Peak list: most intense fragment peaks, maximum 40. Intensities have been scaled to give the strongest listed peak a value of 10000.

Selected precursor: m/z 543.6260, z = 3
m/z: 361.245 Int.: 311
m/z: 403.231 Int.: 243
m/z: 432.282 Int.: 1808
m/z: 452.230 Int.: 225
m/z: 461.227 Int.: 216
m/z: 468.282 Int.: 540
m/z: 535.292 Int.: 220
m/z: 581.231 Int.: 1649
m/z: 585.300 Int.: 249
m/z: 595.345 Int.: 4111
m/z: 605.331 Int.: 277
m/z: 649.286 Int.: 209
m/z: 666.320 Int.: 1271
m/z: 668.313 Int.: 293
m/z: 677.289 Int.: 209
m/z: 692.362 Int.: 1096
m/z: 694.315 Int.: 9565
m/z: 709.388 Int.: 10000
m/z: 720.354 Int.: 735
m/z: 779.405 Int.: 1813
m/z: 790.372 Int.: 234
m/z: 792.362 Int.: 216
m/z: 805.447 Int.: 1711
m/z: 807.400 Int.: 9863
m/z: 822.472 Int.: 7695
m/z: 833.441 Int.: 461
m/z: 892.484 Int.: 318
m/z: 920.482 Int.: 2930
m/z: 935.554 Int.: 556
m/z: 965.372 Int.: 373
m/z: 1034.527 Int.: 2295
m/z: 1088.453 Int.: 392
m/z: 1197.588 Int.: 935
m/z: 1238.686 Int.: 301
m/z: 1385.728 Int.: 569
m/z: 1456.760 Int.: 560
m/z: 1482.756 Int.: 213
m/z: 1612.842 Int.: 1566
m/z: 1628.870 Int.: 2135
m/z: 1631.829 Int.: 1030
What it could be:
1) AEHDQLLLNYAK[+86.0368]K (90%)
Mods: hydroxyisobutyrylation on K12; Elemental formula: C73H117N19O23; Cleavages seen: 8 of 12; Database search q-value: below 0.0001
Annotated peaks:
| m/z | ion |
|---|---|
| 361.245 | y2 |
| 432.282 | y3 |
| 595.345 | y4 |
| 709.388 | y5 |
| 822.472 | y6 |
| 935.554 | y7 |
| 468.282 | y7^2+ |
| 581.231 | b5 |
| 694.315 | b6 |
| 807.400 | b7 |
| 920.482 | b8 |
| 1034.527 | b9 |
| 1197.588 | b10 |
| 1482.756 | b12 |
| 692.362 | y5-17 |
| 805.447 | y6-17 |
| 403.231 | y6-17^2+ |
| 677.289 | b6-17 |
| 790.372 | b7-17 |
| 452.230 | b8-17^2+ |
| 666.320 | a6 |
| 779.405 | a7 |
| 892.484 | a8 |
| 1628.870 | precursor |

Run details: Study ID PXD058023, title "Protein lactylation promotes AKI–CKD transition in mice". Taxonomy: Mus musculus. Sample conditions: material: kidney. Digestion: trypsin. These spectra were measured on timsTOF Pro. These are deconvoluted peaks, so an ion of higher charge, the precursor included, can appear at its 1+ m/z.